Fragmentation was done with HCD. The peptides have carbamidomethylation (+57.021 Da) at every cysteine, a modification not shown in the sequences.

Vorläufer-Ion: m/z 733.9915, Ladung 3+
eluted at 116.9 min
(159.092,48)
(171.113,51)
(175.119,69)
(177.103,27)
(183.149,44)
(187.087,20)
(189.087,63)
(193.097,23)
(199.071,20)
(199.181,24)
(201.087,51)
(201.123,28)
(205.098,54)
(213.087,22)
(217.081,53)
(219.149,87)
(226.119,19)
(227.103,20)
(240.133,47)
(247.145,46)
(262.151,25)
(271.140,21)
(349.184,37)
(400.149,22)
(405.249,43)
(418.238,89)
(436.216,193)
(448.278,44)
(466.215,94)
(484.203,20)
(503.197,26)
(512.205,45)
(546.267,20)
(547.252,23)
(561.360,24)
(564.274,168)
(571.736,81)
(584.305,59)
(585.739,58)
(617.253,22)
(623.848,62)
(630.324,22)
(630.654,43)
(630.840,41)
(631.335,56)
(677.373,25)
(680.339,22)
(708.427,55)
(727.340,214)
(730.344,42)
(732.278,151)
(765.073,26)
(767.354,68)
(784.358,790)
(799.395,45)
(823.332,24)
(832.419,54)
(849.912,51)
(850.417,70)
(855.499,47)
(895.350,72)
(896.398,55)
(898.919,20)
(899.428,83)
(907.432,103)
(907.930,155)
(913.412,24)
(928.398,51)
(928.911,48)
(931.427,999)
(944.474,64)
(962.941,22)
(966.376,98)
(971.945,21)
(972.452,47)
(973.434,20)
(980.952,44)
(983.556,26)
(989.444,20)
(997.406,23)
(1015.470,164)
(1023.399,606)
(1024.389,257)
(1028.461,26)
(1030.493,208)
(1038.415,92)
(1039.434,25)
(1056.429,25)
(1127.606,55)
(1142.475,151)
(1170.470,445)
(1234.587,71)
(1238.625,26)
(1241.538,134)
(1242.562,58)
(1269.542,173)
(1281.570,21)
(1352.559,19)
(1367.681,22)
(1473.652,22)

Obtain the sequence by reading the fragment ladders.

The precursor appears at m/z 733.9915 with charge 3+; its neutral mass is 2198.953 Da.

y ladder (C-terminus first), start = water + proton (19.018):
y1 175.119: +156.101 = R
y2 262.151: +87.032 = S
y3 349.184: +87.033 = S
y4 436.216: +87.032 = S
y5 564.274: +128.058 = Q
y6 727.340: +163.066 = Y
y7 784.358: +57.018 = G
y8 931.427: +147.069 = F
y9 1030.493: +99.066 = V
y11 1234.587: +204.094 = a gap (could be F + G, in either order)
The last y ion falls 965.37 short of MH+, which corresponds to residues left unassigned

b ions in order from the N-terminus, measured from a proton (1.007):
b(n) 617.253: +616.246 = residues left unassigned
b(n) 732.278: +115.025 = D
b(n) 895.350: +163.072 = Y
b(n) 966.376: +71.026 = A
b(n) 1023.399: +57.023 = G
b(n) 1170.470: +147.071 = F
b(n) 1269.542: +99.072 = V

Together the steps give [616.246 Da]DYAGFVFGYQSSSR, with each open stretch written as its mass.

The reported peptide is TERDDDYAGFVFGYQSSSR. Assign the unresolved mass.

Gap 616.246 -> TERDD (616.245)
The peptide's calculated mass is 2198.950 Da.

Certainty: 0.99
Marked peaks: 175.119: y1 +R | 262.151: y2 +S | 349.184: y3 +S | 436.216: y4 +S | 564.274: y5 +Q | 727.340: y6 +Y | 784.358: y7 +G | 931.427: y8 +F | 466.215: y8^2+ | 1030.493: y9 +V | 1234.587: y11 +GF | 617.253: b5 | 732.278: b6 +D | 895.350: b7 +Y | 966.376: b8 +A | 1023.399: b9 +G | 512.205: b9^2+ | 1170.470: b10 +F | 585.739: b10^2+ | 1269.542: b11 +V | 546.267: y5-18 | 547.252: y5-17 | 913.412: y8-18 | 213.087: b2-18 | 503.197: b9-18^2+ | 1142.475: a10 | 1241.538: a11 | 177.103: internal GF-28 | 205.098: internal GF | 219.149: internal FV-28 | 247.145: internal FV